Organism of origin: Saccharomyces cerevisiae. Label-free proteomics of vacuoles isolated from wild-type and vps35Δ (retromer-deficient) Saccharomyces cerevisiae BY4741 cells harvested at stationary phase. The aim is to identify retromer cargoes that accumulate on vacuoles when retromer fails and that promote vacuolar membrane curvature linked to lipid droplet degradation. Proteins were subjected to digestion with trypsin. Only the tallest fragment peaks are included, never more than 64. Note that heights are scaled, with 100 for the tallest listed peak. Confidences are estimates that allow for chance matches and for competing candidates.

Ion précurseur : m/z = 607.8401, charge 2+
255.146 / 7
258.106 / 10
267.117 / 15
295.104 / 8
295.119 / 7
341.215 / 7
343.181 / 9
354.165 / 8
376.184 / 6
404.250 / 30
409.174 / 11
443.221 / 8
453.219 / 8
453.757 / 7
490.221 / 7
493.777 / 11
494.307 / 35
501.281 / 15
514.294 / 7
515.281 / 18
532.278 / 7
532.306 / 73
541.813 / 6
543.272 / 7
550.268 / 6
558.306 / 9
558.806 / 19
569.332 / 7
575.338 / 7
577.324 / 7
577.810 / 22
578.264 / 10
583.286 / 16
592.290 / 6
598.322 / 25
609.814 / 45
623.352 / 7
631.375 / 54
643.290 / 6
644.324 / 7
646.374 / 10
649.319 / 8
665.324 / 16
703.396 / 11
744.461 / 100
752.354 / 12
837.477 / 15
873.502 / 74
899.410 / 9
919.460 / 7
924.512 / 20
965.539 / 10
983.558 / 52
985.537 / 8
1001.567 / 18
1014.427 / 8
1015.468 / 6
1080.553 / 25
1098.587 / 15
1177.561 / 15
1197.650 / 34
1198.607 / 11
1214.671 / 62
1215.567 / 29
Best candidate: VNQELVQLGSK (prob. 99%)
Molecular formula: C52H91N15O18; Precursor mass error: -0.8 ppm; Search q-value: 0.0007; From protein: Protein NNF2 (NNF2, P53253); Position in protein: 846-856; Precursor neutral mass: 1213.666 Da; Residues whose order the peaks leave open: G9-K11
Assignments:
255.146 / 7 "unassigned"
258.106 / 10 "internal-QE"
267.117 / 15 "unassigned"
295.104 / 8 "unassigned"
295.119 / 7 "unassigned"
341.215 / 7 "internal-LVQ"
343.181 / 9 "unassigned"
354.165 / 8 "unassigned"
376.184 / 6 "unassigned"
404.250 / 30 "y(4)"
409.174 / 11 "unassigned"
443.221 / 8 "unassigned"
453.219 / 8 "unassigned"
453.757 / 7 "unassigned"
490.221 / 7 "unassigned"
493.777 / 11 "unassigned"
494.307 / 35 "unassigned"
501.281 / 15 "y(9)++"
514.294 / 7 "y(5)-H2O"
515.281 / 18 "y(5)-NH3"
532.278 / 7 "unassigned"
532.306 / 73 "y(5)"
541.813 / 6 "unassigned"
543.272 / 7 "unassigned"
550.268 / 6 "unassigned"
558.306 / 9 "y(10)++"
558.806 / 19 "unassigned"
569.332 / 7 "unassigned"
575.338 / 7 "unassigned"
577.324 / 7 "unassigned"
577.810 / 22 "unassigned"
578.264 / 10 "unassigned"
583.286 / 16 "unassigned"
592.290 / 6 "unassigned"
598.322 / 25 "unassigned"
609.814 / 45 "unassigned"
623.352 / 7 "unassigned"
631.375 / 54 "y(6)"
643.290 / 6 "unassigned"
644.324 / 7 "unassigned"
646.374 / 10 "unassigned"
649.319 / 8 "unassigned"
665.324 / 16 "unassigned"
703.396 / 11 "unassigned"
744.461 / 100 "y(7)"
752.354 / 12 "unassigned"
837.477 / 15 "unassigned"
873.502 / 74 "y(8)"
899.410 / 9 "unassigned"
919.460 / 7 "unassigned"
924.512 / 20 "b(8)"
965.539 / 10 "unassigned"
983.558 / 52 "y(9)-H2O"
985.537 / 8 "unassigned"
1001.567 / 18 "y(9)"
1014.427 / 8 "unassigned"
1015.468 / 6 "unassigned"
1080.553 / 25 "unassigned"
1098.587 / 15 "unassigned"
1177.561 / 15 "unassigned"
1197.650 / 34 "unassigned"
1198.607 / 11 "unassigned"
1214.671 / 62 "p"
1215.567 / 29 "unassigned"